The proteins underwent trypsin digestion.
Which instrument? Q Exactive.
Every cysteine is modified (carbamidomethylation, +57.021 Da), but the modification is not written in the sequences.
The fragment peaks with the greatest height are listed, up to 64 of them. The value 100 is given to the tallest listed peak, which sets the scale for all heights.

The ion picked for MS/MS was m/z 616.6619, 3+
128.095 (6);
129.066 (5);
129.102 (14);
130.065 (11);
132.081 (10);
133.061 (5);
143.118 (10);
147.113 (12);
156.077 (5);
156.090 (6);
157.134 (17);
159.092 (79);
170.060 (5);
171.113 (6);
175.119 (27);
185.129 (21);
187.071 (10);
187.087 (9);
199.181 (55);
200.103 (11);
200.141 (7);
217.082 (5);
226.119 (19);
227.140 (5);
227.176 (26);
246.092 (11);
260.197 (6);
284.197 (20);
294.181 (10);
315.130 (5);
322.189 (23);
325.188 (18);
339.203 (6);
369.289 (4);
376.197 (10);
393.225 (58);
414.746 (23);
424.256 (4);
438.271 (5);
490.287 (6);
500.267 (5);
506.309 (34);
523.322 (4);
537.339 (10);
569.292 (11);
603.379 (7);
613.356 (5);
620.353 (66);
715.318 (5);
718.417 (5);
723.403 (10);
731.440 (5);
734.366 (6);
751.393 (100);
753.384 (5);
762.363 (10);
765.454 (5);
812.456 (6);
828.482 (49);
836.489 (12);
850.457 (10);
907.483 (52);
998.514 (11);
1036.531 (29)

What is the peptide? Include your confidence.
LLGLTDAQEGVMNIAFR
Confidence in the match: confident

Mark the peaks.
  143.118 int. LG-CO
  157.134 int. IA-CO
  171.113 int. LG
  175.119 y1
  185.129 int. IA
  187.071 int. DA
  199.181 a2
  200.103 int. AQ
  217.082 int. TD
  227.176 b2
  246.092 int. MN
  284.197 b3
  315.130 int. DAQ
  322.189 y2
  376.197 y6++
  393.225 y3
  506.309 y4
  613.356 b6
  620.353 y5
  734.366 y6-NH3
  751.393 y6
  812.456 b8
  850.457 y7
  907.483 y8
  998.514 b10
  1036.531 y9
Probably co-isolated: LPQVVVEAWPQITEIK/3 at m/z 617.35, with y1 147.113, y2 260.197, b3 339.203, b4 438.271, y4 490.287, b5 537.339, b7 765.454, y7 828.482, b8 836.489